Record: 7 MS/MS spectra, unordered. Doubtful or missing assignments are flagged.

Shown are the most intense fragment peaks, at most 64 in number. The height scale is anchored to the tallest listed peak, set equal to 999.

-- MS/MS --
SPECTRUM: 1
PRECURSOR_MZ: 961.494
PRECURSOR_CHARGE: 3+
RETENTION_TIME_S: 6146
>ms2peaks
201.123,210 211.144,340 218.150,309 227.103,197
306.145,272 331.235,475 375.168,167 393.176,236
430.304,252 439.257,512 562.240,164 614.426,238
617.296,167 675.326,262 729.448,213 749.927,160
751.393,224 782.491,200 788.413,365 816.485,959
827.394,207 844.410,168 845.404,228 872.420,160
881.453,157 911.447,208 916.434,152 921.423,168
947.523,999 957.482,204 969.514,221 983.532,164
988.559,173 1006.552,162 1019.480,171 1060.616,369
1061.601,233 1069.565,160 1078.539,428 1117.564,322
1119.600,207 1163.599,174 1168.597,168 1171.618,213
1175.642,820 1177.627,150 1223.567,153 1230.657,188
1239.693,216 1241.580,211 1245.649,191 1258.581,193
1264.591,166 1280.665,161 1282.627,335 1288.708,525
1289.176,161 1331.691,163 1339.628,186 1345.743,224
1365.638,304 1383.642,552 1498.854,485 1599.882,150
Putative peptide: AAYSFYNVHTQTPLLDLMSDALVLAK with an M+1 precursor - fairly high, 85%
Elemental formula: C132H205N31O39S | Calculated mass: 2880.4732 Da | Intensity explained: 56% | Backbone bonds with an ion: 16 of 25
Interpreted peaks: 947.523 [y9], 816.485 [y8], 1175.642 [y11], 1383.642 [b12], 1288.708 [y12], 439.257 [internal PLLD], 1498.854 [y14], 331.235 [y3], 1060.616 [y10], 211.144 [internal PL], 218.150 [y2], 1365.638 [b12-H2O], 306.145 [b3], 430.304 [y4], 614.426 [y6], 393.176 [b4], 845.404 [b15-NH3++], 1171.618 [y21++], 729.448 [y7], 201.123 [y2-NH3], 911.447 [b16++], 375.168 [b4-H2O], 1264.591 [b11-H2O], 983.532 [y18++], 749.927 [y14++], 916.434 [b8], 1599.882 [y15]

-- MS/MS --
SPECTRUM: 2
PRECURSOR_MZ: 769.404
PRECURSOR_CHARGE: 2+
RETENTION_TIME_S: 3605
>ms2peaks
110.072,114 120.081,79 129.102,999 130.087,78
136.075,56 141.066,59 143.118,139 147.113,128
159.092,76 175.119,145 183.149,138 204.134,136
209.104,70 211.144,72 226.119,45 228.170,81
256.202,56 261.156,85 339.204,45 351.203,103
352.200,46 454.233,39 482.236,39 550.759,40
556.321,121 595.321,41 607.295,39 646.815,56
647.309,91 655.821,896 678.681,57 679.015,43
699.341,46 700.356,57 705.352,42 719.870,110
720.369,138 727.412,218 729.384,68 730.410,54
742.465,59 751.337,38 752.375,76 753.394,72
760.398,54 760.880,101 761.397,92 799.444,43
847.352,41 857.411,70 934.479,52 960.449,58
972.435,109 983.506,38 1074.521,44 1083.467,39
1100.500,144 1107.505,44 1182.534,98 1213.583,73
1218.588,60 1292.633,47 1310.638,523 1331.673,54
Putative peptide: VKPLQDQNELFGK, carrying a sodium ion in place of a proton (+21.982 Da) at an undetermined site - fairly high, 90%
Interpreted peaks: 129.102 [y1-H2O], 655.821 [y11++], 1310.638 [y11], 1100.500 [y9], 720.369 [y12++ 13C], 204.134 [y2], 147.113 [y1], 719.870 [y12++], 972.435 [y8], 351.203 [y3], 647.309 [y11-NH3++], 228.170 [b2], 120.081 [immonium F], 130.087 [y1-NH3], 1213.583 [y10], 211.144 [b2-NH3], 857.411 [y7], 646.815 [y11-H2O++], 760.398 [parent-H2O++], 1292.633 [y11-H2O], 339.204 [internal PLQ], 1074.521 [b9], 1083.467 [y9-NH3], 454.233 [internal PLQD], 607.295 [y10++]

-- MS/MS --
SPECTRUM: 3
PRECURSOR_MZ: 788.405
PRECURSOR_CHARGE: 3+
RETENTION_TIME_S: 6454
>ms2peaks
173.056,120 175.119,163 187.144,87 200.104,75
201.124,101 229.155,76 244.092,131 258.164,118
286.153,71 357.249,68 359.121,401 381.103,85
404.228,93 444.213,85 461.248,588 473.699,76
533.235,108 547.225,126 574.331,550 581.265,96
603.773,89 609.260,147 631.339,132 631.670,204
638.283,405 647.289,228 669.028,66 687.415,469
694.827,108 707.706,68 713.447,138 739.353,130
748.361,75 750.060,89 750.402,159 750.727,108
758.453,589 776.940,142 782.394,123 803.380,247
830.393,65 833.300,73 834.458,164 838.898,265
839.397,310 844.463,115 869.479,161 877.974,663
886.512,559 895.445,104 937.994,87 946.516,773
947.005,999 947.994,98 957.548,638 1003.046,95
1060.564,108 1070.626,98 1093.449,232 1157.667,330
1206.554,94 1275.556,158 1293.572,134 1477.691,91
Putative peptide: DGADIHSDLFISIAQALLGGTAR with a sodium ion in place of a proton (+21.982 Da) (unlocalised) - fairly high, 90%
Interpreted peaks: 946.516 [y18++], 877.974 [y17++], 957.548 [y10], 758.453 [y8], 461.248 [y5], 886.512 [y9], 574.331 [y6], 687.415 [y7], 638.283 [b12-H2O++], 359.121 [b4], 1157.667 [y12], 839.397 [b16++ 13C], 838.898 [b16++], 803.380 [b15++], 1093.449 [b10], 647.289 [b12++], 834.458 [y16++], 175.119 [y1], 869.479 [y9-NH3], 1275.556 [b12-H2O], 609.260 [b6], 1293.572 [b12], 244.092 [b3], 739.353 [b14++], 547.225 [b10++], 782.394 [parent-H2O+++], 173.056 [b2], 694.827 [b13-H2O++], 1060.564 [y20++], 895.445 [b17++], 201.124 [internal IS], 1070.626 [y11], 581.265 [a6], 1003.046 [y19++], 1206.554 [b11], 404.228 [y4], 1477.691 [b14], 750.060 [y22+++], 603.773 [b11++], 937.994 [y18-NH3++], 444.213 [y5-NH3], 473.699 [b9++], 200.104 [internal AQ], 833.300 [b8], 830.393 [b16-NH3++]

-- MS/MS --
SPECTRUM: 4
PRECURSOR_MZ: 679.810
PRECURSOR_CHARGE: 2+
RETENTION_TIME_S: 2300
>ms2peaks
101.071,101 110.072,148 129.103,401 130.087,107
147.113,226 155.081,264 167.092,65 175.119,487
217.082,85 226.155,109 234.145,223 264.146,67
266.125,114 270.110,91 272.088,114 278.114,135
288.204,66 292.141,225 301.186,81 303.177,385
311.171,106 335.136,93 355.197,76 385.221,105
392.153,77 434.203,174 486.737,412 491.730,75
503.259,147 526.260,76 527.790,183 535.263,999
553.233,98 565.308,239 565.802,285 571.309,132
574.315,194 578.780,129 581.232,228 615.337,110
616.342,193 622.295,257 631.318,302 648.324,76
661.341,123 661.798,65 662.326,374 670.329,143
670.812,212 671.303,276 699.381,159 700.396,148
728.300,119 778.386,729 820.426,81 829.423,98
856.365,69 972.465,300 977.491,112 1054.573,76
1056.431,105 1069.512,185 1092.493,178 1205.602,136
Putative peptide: unknown

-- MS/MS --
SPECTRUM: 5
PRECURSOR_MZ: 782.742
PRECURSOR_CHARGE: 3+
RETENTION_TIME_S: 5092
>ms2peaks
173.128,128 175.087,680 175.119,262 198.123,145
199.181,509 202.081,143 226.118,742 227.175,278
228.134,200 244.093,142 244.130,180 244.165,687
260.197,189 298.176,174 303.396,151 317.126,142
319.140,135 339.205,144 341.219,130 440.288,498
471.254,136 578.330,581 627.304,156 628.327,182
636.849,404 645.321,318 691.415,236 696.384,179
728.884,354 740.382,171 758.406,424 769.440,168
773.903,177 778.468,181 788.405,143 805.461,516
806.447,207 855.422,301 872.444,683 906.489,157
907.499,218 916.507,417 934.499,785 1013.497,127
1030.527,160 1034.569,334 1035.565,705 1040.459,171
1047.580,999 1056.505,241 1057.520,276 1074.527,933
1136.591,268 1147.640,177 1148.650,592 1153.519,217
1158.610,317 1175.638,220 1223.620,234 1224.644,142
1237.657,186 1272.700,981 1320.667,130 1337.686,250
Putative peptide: KVNESSLNW(ox)PQLENIGNFIK - fairly high, 90%
Elemental formula: C105H164N28O33 | Calculated mass: 2345.2016 Da | Intensity explained: 55% | Backbone bonds with an ion: 12 of 19
Interpreted peaks: 1047.580 [y9], 1272.700 [y11], 1074.527 [b9], 934.499 [y8], 226.118 [internal PQ], 872.444 [b8], 578.330 [y5], 805.461 [y7], 758.406 [b7], 916.507 [y8-H2O], 636.849 [y11++], 728.884 [y12-H2O++], 645.321 [b6], 1158.610 [y10-NH3], 855.422 [b8-NH3], 1056.505 [b9-H2O], 691.415 [y6], 1175.638 [y10], 228.134 [internal LN], 260.197 [y2], 628.327 [y11-NH3++], 740.382 [b7-H2O], 627.304 [b6-H2O], 198.123 [internal PQ-CO], 339.205 [internal PQL], 317.126 [internal NW(ox)], 244.093 [internal NE], 471.254 [b4], 319.140 [internal GNF]

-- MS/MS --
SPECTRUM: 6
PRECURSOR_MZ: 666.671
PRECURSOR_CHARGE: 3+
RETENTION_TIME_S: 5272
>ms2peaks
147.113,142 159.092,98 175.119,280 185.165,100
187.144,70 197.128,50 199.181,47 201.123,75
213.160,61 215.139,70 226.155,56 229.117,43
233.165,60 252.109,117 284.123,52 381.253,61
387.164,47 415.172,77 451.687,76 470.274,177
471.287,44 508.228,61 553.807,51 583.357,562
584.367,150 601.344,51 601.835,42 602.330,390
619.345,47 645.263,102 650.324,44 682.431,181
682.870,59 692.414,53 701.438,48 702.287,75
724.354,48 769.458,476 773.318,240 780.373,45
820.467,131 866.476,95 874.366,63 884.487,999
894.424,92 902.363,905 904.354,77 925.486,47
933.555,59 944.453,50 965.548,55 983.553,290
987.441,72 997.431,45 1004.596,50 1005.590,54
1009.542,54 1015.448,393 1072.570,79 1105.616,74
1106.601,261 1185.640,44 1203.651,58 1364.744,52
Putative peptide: (carb)-MDPWLSELVEPAFVPPK - very low, 30%
Interpreted peaks: 884.487 [y8], 902.363 [b7], 1015.448 [b8], 983.553 [y9], 773.318 [b6], 147.113 [y1], 159.092 [immonium W], 866.476 [y8-H2O], 874.366 [a7], 226.155 [y2-H2O], 965.548 [y9-H2O], 997.431 [b8-H2O]

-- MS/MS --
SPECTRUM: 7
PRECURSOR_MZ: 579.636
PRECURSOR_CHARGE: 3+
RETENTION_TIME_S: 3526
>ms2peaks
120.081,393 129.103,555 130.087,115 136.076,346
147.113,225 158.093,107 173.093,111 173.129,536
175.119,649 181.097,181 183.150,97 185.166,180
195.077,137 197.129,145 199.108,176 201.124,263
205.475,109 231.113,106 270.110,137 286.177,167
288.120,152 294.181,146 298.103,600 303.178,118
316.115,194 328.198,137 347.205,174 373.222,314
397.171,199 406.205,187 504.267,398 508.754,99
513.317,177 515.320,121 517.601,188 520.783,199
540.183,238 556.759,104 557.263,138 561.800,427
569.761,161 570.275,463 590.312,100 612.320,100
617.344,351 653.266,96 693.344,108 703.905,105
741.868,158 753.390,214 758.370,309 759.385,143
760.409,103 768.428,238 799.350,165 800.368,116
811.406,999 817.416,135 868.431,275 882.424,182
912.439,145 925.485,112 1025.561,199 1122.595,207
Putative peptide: (cam)-EEVVTPTLPEHTATR - low, 40%
Interpreted peaks: 811.406 [y7], 175.119 [y1], 298.103 [b2-H2O], 561.800 [y10++], 504.267 [y9-H2O++], 1122.595 [y10], 397.171 [b3-H2O], 316.115 [b2], 406.205 [y7++], 347.205 [y3], 288.120 [a2], 158.093 [y1-NH3], 612.320 [y11++]

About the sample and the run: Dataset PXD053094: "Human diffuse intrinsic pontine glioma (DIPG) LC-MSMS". The sample is from Homo sapiens. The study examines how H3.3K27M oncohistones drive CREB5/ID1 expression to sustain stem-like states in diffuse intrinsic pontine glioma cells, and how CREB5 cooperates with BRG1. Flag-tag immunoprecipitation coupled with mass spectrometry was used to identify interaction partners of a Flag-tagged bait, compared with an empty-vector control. Experimental condition: material: anti-Flag immunoprecipitate from whole-cell lysate; extract: Flag affinity pull-down, SDS-PAGE gel bands. Protease: trypsin. Measured on Q Exactive HF (HCD).